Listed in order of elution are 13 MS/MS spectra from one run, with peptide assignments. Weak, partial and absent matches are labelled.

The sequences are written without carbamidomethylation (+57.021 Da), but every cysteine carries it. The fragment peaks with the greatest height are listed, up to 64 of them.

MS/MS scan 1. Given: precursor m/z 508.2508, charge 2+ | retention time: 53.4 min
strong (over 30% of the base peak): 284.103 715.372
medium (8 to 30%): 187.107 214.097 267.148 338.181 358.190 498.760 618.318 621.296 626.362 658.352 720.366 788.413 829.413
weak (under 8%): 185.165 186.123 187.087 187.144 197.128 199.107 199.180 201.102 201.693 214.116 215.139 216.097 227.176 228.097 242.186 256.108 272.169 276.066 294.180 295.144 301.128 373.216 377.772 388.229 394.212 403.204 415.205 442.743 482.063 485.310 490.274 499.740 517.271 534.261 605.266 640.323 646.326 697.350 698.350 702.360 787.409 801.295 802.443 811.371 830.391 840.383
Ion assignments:
- y6+, 715.372
- b2-NH3+, 284.103
- y6++, 358.190
- y5+, 618.318
- y7+, 829.413
- b2+, 301.128
- y3+, 388.229
- y4+, 517.271
- NV internal, 214.116
- y6-NH3+, 698.350
- prec-NH3++, 499.740
- NV-CO internal, 186.123
- PT internal, 199.107
Call: WNPTQ[+0.9840]NVR, 0.95
Modifications: deamidation on Q5; Measured neutral mass: 1014.487 Da

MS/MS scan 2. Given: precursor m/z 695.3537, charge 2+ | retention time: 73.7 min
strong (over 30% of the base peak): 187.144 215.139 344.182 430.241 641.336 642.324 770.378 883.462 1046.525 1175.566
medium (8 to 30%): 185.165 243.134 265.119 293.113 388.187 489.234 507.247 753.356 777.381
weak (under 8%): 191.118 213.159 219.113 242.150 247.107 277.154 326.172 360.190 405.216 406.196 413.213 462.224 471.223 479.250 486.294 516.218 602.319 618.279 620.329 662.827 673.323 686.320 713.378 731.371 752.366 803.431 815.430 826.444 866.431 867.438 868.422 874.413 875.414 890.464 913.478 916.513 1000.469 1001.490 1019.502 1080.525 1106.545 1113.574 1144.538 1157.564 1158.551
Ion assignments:
- y6+, 642.324
- a2+, 187.144
- y4+, 430.241
- y7+, 770.378
- y10+, 1175.566
- y8+, 883.462
- y9+, 1046.525
- b2+, 215.139
- b3+, 344.182
- EY internal, 293.113
- b4+, 507.247
- b4-H2O+, 489.234
- EY-CO internal, 265.119
- IEY-H2O internal, 388.187
- y7-NH3+, 753.356
- IE internal, 243.134
- IEY internal, 406.196
- y7-H2O+, 752.366
- a4+, 479.250
- b5-H2O+, 602.319
- LQ internal, 242.150
- y4-NH3+, 413.213
- y10-NH3+, 1158.551
- YL internal, 277.154
- y8-NH3+, 866.431
- YLQ internal, 405.216
- b3-H2O+, 326.172
- y10-H2O+, 1157.564
- b5+, 620.329
Call: TIEYLQPN[+0.9840]PASR, 0.75 or TIEYLQ[+0.9840]PNPASR, 0.25
Measured neutral mass: 1388.693 Da

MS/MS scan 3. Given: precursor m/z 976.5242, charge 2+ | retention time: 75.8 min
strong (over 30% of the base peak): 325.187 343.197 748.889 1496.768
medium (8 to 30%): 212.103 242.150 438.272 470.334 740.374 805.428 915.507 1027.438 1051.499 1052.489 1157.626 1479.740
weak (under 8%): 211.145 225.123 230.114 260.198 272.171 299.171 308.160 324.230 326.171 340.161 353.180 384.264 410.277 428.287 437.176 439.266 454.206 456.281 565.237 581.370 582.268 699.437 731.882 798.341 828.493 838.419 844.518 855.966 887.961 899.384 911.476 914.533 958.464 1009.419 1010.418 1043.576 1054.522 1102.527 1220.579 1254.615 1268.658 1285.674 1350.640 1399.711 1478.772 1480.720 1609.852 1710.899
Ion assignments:
- y13+, 1496.768
- y13++, 748.889
- b3+, 343.197
- b3-H2O+, 325.187
- b2+, 242.150
- y4+, 470.334
- b4-H2O+, 438.272
- y13-NH3+, 1479.740
- y14++, 805.428
- y8+, 915.507
- y13-NH3++, 740.374
- PN internal, 212.103
- y10+, 1157.626
- y15+, 1710.899
- y6+, 699.437
- y14+, 1609.852
- y16-NH3++, 911.476
- b2-NH3+, 225.123
- y11+, 1285.674
- y2+, 260.198
- PNQ internal, 340.161
- y11-NH3+, 1268.658
- y12+, 1399.711
- b4+, 456.281
- y9+, 1043.576
- QT internal, 230.114
- y13-H2O+, 1478.772
- a4+, 428.287
- LP internal, 211.145
- PNQN internal, 454.206
- y5-NH3+, 581.370
- PLL internal, 324.230
- b3-NH3+, 326.171
Call: IQTLPNQNQSQ[+0.9840]TQPLLK, 0.85 or IQTLPNQNQ[+0.9840]SQTQPLLK, 0.15
Modifications: deamidation on Q11; Measured neutral mass: 1951.034 Da

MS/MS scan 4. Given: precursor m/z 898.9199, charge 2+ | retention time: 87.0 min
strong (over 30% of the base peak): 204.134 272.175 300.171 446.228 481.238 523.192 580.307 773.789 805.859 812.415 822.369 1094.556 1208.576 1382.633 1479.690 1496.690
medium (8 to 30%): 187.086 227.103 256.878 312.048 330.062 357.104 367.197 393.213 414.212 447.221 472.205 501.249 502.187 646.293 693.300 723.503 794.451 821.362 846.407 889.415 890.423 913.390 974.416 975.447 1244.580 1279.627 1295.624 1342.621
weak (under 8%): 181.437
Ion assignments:
- y4+, 481.238
- b2+, 300.171
- a2+, 272.175
- y14+, 1496.690
- y5+, 580.307
- y10+, 1094.556
- y11+, 1208.576
- y13+, 1382.633
- y2+, 204.134
- y14-NH3+, 1479.690
- y8-NH3++, 446.228
- y3+, 367.197
- y12+, 1295.624
- b3+, 414.212
- prec-H2O++, 889.415
- y7+, 794.451
- b4+, 501.249
Call: LWNSSNGENTLVNYGK selected as M+1, 0.90
Modifications: none; Measured neutral mass: 1795.825 Da (M+1 peak)

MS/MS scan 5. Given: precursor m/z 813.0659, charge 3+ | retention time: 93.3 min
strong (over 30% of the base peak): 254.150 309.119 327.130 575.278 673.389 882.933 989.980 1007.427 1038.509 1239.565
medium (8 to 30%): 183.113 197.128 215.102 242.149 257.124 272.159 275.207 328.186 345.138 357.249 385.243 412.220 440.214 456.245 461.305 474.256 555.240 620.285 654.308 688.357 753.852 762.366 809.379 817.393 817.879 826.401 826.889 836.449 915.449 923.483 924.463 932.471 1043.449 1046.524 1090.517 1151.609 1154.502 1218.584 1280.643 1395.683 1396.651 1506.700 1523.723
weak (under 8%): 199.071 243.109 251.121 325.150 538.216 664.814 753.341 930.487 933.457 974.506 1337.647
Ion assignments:
- y17++, 989.980
- b3-H2O+, 327.130
- y6+, 673.389
- y15++, 882.933
- y9+, 1038.509
- y8+, 923.483
- y10+, 1151.609
- y3-NH3+, 357.249
- y14-H2O++, 817.393
- y14-NH3++, 817.879
- y18++, 1046.524
- b5-H2O+, 555.240
- y16++, 932.471
- y12+, 1395.683
- b4-H2O+, 440.214
- y13+, 1523.723
- y14++, 826.401
- b3+, 345.138
- QI internal, 242.149
- y4+, 461.305
- y11+, 1280.643
- y7+, 836.449
- y2+, 275.207
- y13-NH3+, 1506.700
- y13-NH3++, 753.852
- IDV internal, 328.186
- b6-H2O+, 654.308
- QQ internal, 257.124
- QIDV internal, 456.245
- DV internal, 215.102
- y13++, 762.366
- b2-H2O+, 199.071
Call: ESQIDVLQQDELDSYPDSVKK selected as M+1, 0.90
Modifications: none; Measured neutral mass: 2436.176 Da (M+1 peak)

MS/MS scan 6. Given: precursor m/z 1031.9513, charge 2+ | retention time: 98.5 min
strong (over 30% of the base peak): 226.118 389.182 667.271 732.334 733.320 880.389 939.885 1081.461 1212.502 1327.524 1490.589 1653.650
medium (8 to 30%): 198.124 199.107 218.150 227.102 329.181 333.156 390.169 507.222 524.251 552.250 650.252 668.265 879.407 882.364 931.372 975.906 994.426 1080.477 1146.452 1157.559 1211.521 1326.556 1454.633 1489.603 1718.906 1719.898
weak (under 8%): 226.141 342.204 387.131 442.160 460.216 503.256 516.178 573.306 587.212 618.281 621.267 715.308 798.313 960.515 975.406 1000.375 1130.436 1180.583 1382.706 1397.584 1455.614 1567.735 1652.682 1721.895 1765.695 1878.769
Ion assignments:
- PQ internal, 226.118
- y15++, 939.885
- y13+, 1653.650
- y12+, 1490.589
- y6+, 732.334
- y11+, 1327.524
- PQY internal, 389.182
- y9+, 1081.461
- y10+, 1212.502
- PQYYD internal, 667.271
- y4+, 507.222
- y15-NH3++, 931.372
- y7+, 879.407
- y8+, 994.426
- PQ-CO internal, 198.124
- y2+, 218.150
- y3-H2O+, 329.181
- y16++ 13C, 975.906
- y14-H2O++, 882.364
- PQYYDM internal, 798.313
- y16++, 975.406
- y15+, 1878.769
- APQY internal, 460.216
- b5+, 573.306
- y6-NH3+, 715.308
- YYD internal, 442.160
Call: IAPQYYDMSN[+0.9840]FPQCEAK, 0.55 or IAPQYYDMSNFPQ[+0.9840]CEAK, 0.40
Measured neutral mass: 2061.888 Da

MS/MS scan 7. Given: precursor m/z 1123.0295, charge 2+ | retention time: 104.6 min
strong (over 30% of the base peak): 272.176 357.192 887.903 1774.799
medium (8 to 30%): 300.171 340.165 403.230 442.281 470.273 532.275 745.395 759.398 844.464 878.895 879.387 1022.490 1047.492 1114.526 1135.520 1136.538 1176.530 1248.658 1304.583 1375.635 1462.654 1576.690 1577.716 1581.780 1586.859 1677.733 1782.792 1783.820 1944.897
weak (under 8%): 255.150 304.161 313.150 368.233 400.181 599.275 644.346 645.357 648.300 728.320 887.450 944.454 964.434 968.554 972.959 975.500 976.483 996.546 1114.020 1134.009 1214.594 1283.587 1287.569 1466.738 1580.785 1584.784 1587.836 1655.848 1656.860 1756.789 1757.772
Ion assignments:
- y15+, 1774.799
- b3+, 357.192
- y15++, 887.903
- a2+, 272.176
- b2+, 300.171
- a4+, 442.281
- y12+, 1462.654
- y10+, 1304.583
- y8+, 1047.492
- y9+, 1176.530
- y3+, 403.230
- y4+, 532.275
- y15-NH3++, 879.387
- y13+, 1576.690
- y11+, 1375.635
- b4+, 470.273
- y6+, 759.398
- y14+, 1677.733
- y17+, 1944.897
- y15-H2O++, 878.895
- prec-NH3++ 13C, 1114.526
- y2+, 304.161
- y17++, 972.959
- y5+, 645.357
- y15-NH3+, 1757.772
- y7+, 887.450
- y16++, 944.454
- y10-NH3+, 1287.569
- PTN internal, 313.150
- y17-NH3++, 964.434
- y15-H2O+, 1756.789
- prec-NH3++, 1114.020
- PTNS internal, 400.181
- PTNSAQ internal, 599.275
Call: WIGLPTNSAQECQNLEVER selected as M+1, 0.90
Modifications: only the fixed ones; Measured neutral mass: 2244.044 Da (M+1 peak)

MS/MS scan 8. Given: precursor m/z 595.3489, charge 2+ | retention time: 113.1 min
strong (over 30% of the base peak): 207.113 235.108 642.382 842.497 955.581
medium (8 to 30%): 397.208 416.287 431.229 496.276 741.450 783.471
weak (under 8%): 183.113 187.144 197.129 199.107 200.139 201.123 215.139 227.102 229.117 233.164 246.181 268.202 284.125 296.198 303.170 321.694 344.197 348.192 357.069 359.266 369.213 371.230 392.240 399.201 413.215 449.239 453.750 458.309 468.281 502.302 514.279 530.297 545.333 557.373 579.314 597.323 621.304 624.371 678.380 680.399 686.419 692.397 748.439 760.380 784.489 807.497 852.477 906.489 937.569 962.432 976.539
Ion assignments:
- y6+, 642.382
- a2+, 207.113
- y8+, 842.497
- b2+, 235.108
- y9+, 955.581
- y7+, 741.450
- b4-H2O+, 431.229
- PQ[+0.9840]GL internal, 397.208
- y4+, 416.287
- PQ[+0.9840]GLV internal, 496.276
- LT internal, 215.139
- b3+, 348.192
- PQ[+0.9840]G internal, 284.125
- PQ[+0.9840] internal, 227.102
- VP internal, 197.129
- b4+, 449.239
- LT-CO internal, 187.144
- y9-H2O+, 937.569
- b5-H2O+, 530.297
- y2+, 246.181
- TV internal, 201.123
- PQ[+0.9840]-CO internal, 199.107
- TV-H2O internal, 183.113
- y5+, 545.333
- y6++, 321.694
- y7++, 371.230
- y3+, 359.266
Call: SFLTVPQ[+0.9840]GLVK, 0.99
Modifications: deamidation on Q7; Measured neutral mass: 1188.683 Da

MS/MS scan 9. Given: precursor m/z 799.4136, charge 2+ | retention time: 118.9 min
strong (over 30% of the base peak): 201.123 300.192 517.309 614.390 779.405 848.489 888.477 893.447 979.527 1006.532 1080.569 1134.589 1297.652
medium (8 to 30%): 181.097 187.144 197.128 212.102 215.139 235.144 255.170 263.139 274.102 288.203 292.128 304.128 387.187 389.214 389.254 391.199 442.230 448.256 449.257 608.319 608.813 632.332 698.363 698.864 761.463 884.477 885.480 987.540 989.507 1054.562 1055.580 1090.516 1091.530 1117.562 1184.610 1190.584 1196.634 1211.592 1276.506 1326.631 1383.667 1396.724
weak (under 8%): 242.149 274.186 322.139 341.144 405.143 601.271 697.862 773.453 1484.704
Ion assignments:
- y8+, 1006.532
- y7+, 893.447
- b2+, 201.123
- y10+, 1297.652
- y9+, 1134.589
- b3+, 300.192
- y6+, 779.405
- y4+, 517.309
- YQ internal, 292.128
- y11++, 698.864
- y9-NH3+, 1117.562
- y5+, 632.332
- y11+, 1396.724
- TL internal, 215.139
- TL-CO internal, 187.144
- VY-CO internal, 235.144
- b10-H2O+, 1190.584
- VY internal, 263.139
- VYQ internal, 391.199
- y2+, 288.203
- y8-NH3+, 989.507
- y3+, 389.254
- TL-H2O internal, 197.128
- QL internal, 242.149
Call: SLVYQLNFDQTLR selected as M+1, 0.90
Modifications: none; Measured neutral mass: 1596.813 Da (M+1 peak)

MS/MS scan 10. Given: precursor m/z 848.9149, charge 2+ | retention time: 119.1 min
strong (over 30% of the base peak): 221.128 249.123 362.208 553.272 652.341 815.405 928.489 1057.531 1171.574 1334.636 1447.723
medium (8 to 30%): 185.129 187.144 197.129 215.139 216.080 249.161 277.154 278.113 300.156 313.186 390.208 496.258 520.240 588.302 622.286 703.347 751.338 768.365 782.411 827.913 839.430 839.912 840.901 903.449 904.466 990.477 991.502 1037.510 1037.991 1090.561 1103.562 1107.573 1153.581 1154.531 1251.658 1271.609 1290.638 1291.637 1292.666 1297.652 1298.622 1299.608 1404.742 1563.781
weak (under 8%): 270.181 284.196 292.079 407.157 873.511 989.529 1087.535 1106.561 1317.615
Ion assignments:
- b2+, 249.123
- y6+, 815.405
- a2+, 221.128
- y9+, 1171.574
- y10+, 1334.636
- y7+, 928.489
- y4+, 553.272
- y5+, 652.341
- y8+, 1057.531
- b3+, 362.208
- y11+, 1447.723
- y3+, 390.208
- LY-CO internal, 249.161
- prec-NH3++, 839.912
- b5-NH3+, 622.286
- LYNE internal, 520.240
- YN internal, 278.113
- LY internal, 277.154
- YNE internal, 407.157
- y10-NH3+, 1317.615
Call: TFLYNELYVYNTR selected as M+1, 0.90
Modifications: none; Measured neutral mass: 1695.815 Da (M+1 peak)

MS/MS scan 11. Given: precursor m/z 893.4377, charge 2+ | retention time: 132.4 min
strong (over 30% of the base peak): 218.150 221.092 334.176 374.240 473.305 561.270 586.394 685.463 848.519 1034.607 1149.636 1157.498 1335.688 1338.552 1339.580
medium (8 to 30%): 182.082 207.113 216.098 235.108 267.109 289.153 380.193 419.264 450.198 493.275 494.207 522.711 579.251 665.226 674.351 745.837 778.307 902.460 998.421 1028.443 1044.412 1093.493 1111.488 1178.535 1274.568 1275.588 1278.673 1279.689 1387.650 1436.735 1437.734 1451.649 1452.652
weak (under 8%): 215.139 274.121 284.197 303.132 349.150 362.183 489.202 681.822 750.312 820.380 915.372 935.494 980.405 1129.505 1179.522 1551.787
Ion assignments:
- y4+, 374.240
- y6+, 586.394
- y8+, 848.519
- y12+, 1335.688
- y2+, 218.150
- y10+, 1149.636
- y7+, 685.463
- y5+, 473.305
- y9+, 1034.607
- y13+ 13C, 1437.734
- y13+, 1436.735
- b13-NH3+ 13C, 1452.652
- b13-NH3+, 1451.649
- b2+, 235.108
- a2+, 207.113
- b4+, 450.198
- y11+, 1278.673
- b3+, 349.150
- SNT internal, 303.132
- b5-H2O+, 489.202
Call: FSNTGEDWYVLVGVAK selected as M+1, 0.80 or FSN[+0.9840]TGEDWYVLVGVAK, 0.10
Measured neutral mass: 1784.861 Da (M+1 peak)

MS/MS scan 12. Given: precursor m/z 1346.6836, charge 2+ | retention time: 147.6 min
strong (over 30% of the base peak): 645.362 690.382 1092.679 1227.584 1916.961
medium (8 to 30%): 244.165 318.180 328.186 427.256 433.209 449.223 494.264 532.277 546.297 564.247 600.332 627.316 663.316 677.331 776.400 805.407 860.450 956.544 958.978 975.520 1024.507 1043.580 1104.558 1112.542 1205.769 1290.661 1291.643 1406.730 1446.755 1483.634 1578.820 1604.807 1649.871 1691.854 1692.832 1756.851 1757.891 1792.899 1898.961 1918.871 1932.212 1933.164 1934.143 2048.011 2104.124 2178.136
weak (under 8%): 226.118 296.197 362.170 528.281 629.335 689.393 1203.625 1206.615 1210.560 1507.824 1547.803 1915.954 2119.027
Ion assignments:
- y19+, 1916.961
- y6+, 690.382
- b6+, 645.362
- y7+, 805.407
- y12+, 1290.661
- y19++, 958.978
- DVFA internal, 433.209
- b3+, 328.186
- y17+, 1691.854
- b7+, 776.400
- y10+, 1104.558
- y9+, 975.520
- y16+, 1604.807
- y14+, 1446.755
- y20++, 1024.507
- VFA internal, 318.180
- y20+, 2048.011
- y4+, 494.264
- VFAM internal, 449.223
- y19-H2O+, 1898.961
- b4+, 427.256
- y21+, 2119.027
- y15+, 1547.803
- PQ internal, 226.118
- y11+, 1203.625
- DVF internal, 362.170
Call: VIDVFAMPQSGTGVSVEAVDPVFQ[+0.9840]AK, 0.99
Modifications: deamidation on Q24; Measured neutral mass: 2691.353 Da

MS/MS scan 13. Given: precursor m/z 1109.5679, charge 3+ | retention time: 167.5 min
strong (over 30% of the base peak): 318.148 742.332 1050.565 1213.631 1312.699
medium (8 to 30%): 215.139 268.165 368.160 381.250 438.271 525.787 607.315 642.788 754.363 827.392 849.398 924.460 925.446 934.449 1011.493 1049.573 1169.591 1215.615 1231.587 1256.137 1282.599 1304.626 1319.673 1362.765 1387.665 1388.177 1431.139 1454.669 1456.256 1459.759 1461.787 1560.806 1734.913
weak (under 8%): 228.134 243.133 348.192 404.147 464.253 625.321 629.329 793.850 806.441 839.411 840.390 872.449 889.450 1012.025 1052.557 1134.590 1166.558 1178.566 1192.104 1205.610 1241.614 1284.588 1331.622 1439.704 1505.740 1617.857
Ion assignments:
- y10+, 1050.565
- y11+, 1213.631
- SVM internal, 318.148
- y12+, 1312.699
- y14+, 1560.806
- b3+, 268.165
- y13+, 1459.759
- y10++, 525.787
- b10+, 1011.493
- b9+, 924.460
- b15+, 1454.669
- y11++, 607.315
- b5+, 438.271
- PGII internal, 381.250
- LT internal, 215.139
- y4+, 464.253
- y8+, 806.441
- PGIIDE internal, 625.321
- TFV internal, 348.192
Call: AVPGIIDEESSGNNAQALTFVYPFGATLSVMK, 0.90
Modifications: none; Measured neutral mass: 3325.682 Da

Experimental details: Origin (species): Homo sapiens. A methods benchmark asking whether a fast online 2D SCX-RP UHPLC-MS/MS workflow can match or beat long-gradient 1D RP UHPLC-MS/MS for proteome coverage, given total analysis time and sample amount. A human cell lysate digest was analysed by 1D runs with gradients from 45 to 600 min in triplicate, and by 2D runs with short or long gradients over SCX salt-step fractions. Recorded for this sample: run type: fraction series; material: cell lysate tryptic digest; method: 2D SCX-RP UHPLC-MS/MS, long gradients; fraction: SCX 20 mM salt step. Peptides were generated by digestion with trypsin. Fragmentation mode: HCD.